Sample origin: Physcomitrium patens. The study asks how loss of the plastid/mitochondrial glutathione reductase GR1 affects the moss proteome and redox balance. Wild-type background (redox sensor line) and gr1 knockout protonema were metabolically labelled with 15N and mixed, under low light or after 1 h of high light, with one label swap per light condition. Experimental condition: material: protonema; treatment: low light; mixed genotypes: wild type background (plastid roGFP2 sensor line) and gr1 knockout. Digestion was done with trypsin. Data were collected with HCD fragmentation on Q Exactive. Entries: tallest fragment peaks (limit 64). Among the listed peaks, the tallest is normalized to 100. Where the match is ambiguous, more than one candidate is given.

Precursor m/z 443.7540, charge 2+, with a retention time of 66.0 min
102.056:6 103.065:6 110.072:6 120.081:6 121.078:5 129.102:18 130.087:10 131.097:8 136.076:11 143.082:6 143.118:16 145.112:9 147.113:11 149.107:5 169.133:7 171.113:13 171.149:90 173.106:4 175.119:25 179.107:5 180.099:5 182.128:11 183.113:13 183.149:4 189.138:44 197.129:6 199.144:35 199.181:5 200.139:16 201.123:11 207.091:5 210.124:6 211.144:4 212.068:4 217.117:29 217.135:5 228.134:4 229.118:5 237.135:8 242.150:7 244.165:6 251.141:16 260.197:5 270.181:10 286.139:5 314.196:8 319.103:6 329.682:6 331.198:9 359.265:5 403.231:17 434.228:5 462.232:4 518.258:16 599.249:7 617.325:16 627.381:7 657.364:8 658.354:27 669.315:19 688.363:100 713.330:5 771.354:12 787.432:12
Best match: VVAVDVER
Confidence in the match: almost certain
Lower-ranked matches: -
Modifications: none; Elemental formula: C38H67N11O13; Monoisotopic mass: 885.4920 Da; Matched intensity: 40%; Order not shown by the fragments: V6-E7
Fragment ions:
688.363,y6
171.149,a2
199.144,b2
175.119,y1
403.231,y3
617.325,y5
518.258,y4
787.432,y7
270.181,b3
102.056,immonium E
286.139,int. AVD